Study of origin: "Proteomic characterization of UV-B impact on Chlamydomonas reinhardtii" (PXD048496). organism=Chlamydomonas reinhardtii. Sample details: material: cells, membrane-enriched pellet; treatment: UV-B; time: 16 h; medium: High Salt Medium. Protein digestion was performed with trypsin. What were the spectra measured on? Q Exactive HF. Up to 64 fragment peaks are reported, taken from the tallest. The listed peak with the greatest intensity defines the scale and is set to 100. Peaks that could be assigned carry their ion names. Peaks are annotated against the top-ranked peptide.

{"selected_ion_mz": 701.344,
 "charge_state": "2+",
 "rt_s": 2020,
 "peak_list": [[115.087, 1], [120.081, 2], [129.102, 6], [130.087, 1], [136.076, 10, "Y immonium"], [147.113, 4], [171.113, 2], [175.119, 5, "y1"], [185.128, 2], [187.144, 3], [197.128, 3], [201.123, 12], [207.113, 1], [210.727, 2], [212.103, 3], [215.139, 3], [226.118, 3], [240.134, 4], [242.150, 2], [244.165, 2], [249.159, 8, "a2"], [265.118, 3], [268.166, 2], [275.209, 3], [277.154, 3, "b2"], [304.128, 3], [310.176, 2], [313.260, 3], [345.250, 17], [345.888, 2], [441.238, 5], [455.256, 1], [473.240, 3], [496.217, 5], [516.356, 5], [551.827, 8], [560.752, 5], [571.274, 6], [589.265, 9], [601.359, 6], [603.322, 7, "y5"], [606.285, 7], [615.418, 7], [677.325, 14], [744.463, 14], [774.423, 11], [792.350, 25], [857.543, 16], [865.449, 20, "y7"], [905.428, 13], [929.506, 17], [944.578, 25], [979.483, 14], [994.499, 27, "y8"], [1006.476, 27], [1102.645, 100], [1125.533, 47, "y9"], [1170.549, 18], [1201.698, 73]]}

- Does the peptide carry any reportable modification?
  No modifications to list.

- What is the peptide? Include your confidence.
  YIMEYVTQQAR
Posterior probability: 98%
Lower-ranked matches: n/a
Probable co-eluting peptide: SIVGTSLEVIQKK/2 at m/z 701.42, with y1 at 147.113; b2 at 201.123; y2 at 275.209; y5 at 615.418; y6 at 744.463; y7 at 857.543; y8 at 944.578; y10 at 1102.645